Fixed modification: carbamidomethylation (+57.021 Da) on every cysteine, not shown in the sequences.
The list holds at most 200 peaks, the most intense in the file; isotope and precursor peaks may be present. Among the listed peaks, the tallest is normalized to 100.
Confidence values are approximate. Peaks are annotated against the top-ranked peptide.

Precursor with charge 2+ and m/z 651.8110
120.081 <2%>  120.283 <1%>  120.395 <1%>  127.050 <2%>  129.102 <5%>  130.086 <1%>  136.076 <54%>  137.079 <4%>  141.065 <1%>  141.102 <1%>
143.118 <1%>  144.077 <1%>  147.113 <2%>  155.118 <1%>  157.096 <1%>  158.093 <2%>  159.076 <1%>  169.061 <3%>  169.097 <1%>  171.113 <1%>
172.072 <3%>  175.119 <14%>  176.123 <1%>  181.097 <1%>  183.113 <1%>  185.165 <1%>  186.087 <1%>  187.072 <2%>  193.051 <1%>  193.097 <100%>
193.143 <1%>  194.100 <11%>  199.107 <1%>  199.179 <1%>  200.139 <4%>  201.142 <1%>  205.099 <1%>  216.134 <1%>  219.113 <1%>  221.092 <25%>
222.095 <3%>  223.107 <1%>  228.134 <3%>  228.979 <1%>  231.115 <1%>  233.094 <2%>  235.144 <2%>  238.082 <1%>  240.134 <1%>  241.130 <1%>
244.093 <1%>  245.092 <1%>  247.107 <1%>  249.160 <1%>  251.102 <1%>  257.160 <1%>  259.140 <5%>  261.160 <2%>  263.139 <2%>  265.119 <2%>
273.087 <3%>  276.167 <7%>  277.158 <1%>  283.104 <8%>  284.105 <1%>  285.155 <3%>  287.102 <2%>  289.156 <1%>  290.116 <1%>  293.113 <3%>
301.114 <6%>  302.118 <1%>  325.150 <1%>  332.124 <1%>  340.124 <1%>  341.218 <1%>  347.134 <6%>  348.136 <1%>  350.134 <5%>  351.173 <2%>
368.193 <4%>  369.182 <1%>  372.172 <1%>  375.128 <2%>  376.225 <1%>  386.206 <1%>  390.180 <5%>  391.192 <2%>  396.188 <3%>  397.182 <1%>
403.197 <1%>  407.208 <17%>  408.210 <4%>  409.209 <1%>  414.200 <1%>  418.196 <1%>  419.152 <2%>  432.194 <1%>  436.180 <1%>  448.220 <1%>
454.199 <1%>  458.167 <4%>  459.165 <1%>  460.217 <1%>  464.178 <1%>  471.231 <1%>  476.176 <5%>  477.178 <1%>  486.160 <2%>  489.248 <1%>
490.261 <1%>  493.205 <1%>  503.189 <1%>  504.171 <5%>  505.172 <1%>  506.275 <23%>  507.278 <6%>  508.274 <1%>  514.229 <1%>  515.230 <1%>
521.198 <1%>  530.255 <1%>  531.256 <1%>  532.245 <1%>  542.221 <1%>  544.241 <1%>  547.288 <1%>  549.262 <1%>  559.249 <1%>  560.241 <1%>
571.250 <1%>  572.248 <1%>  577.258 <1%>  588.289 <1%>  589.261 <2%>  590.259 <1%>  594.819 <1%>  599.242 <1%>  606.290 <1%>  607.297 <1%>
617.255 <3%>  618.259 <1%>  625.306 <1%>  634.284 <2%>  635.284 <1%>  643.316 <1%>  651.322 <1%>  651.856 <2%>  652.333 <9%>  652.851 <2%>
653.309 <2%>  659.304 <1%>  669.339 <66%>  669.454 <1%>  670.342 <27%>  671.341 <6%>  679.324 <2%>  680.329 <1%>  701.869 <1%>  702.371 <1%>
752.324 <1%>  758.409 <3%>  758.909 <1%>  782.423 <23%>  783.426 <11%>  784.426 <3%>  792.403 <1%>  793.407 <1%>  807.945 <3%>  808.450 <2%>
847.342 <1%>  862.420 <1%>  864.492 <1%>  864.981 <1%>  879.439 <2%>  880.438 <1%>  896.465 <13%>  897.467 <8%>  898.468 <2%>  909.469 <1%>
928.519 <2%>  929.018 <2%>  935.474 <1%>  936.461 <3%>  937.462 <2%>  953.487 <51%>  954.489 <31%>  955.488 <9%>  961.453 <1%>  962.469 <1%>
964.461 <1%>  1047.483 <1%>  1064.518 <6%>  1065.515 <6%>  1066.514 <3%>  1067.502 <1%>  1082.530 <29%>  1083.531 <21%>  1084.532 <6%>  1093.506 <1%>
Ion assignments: 175.119 = y1, 276.167 = y2, 407.208 = y3, 506.275 = y4, 669.339 = y5, 782.423 = y6, 896.465 = y7, 953.487 = y8, 1082.530 = y9, 221.092 = b2, 350.134 = b3, 521.198 = b5, 634.284 = b6, 158.093 = y1-NH3, 259.140 = y2-NH3, 390.180 = y3-NH3, 489.248 = y4-NH3, 879.439 = y7-NH3, 935.474 = y8-H2O, 936.461 = y8-NH3, 1064.518 = y9-H2O, 332.124 = b3-H2O, 503.189 = b5-H2O, 504.171 = b5-NH3, 617.255 = b6-NH3, 193.097 = a2, 493.205 = a5, 606.290 = a6, 144.077 = int. GN-CO, 159.076 = int. EG-CO, 169.061 = int. EG-H2O, 172.072 = int. GN, 187.072 = int. EG, 200.139 = int. NI-CO, 205.099 = int. MT-CO, 228.134 = int. NI, 231.115 = int. VM, 233.094 = int. MT, 235.144 = int. YV-CO, 263.139 = int. YV, 265.119 = int. YE-CO, 283.104 = int. EGN-H2O, 285.155 = int. GNI, 293.113 = int. YE, 301.114 = int. EGN, 376.225 = int. IYV, 414.200 = int. EGNI, 448.220 = int. GNIY, 464.178 = int. YEGN, 136.076 = Y immonium, 137.079 = Y immonium isotope, 176.123 = y1 isotope, 194.100 = a2 isotope, 201.142 = int. NI-CO isotope, 222.095 = b2 isotope, 284.105 = int. EGN-H2O isotope, 302.118 = int. EGN isotope, 408.210 = y3 isotope, 505.172 = b5-NH3 isotope, 507.278 = y4 isotope, 607.297 = a6 isotope, 618.259 = b6-NH3 isotope, 635.284 = b6 isotope, 670.342 = y5 isotope, 671.341 = y5 2nd isotope, 783.426 = y6 isotope, 784.426 = y6 2nd isotope, 880.438 = y7-NH3 isotope, 897.467 = y7 isotope, 898.468 = y7 2nd isotope, 937.462 = y8-NH3 isotope, 954.489 = y8 isotope, 955.488 = y8 2nd isotope, 1065.515 = y9-H2O isotope, 1066.514 = y9-H2O 2nd isotope, 1083.531 = y9 isotope, 1084.532 = y9 2nd isotope
Possible peptides: {"GYEGNIYVMTR": "very strong, 99%"}
Mods: none
Elemental formula: C57H87N15O18S
Precursor mass error: +0.0 ppm
Bond coverage: 9 of 10
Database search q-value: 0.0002
Precursor neutral mass: 1301.607 Da
Stretches of unproven order: G1-Y2

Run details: Sample details: organism: Metallosphaera javensis and Candidatus Micrarchaeota ARM-1; material: whole cells; treatment: co-culture with symbiont ARM-1. Cleaved with trypsin. The instrument in this experiment was Orbitrap Exploris 480; ions were fragmented by HCD.